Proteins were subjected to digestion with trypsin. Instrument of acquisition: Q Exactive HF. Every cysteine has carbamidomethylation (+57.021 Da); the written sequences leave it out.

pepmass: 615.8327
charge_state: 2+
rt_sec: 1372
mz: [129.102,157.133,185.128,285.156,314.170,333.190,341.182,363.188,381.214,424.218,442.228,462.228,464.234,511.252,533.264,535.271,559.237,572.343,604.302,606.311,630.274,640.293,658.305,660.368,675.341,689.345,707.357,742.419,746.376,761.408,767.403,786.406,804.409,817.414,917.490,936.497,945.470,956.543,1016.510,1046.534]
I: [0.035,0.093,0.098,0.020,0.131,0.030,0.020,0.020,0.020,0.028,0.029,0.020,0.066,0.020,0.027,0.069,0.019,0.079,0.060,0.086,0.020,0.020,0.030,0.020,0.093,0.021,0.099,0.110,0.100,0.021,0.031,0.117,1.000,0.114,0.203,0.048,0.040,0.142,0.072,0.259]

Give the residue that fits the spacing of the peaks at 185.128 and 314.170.
The step is 129.042; glutamate (E) has residue mass 129.043 and matches it.

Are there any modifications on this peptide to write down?
No.

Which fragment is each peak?
363.19 = y3 +SEK, 464.23 = y4 +T, 535.27 = y5 +A, 606.31 = y6 +A, 707.36 = y7 +T, 804.41 = y8 +P, 917.49 = y9 +L, 1046.53 = y10 +E, 185.13 = b2 +AI, 314.17 = b3 +E, 129.10 = y1-H2O, 689.35 = y7-H2O, 157.13 = a2, 341.18 = int. PTAA, 442.23 = int. PTAAT

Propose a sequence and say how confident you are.
AIELPTAATSEK (secure)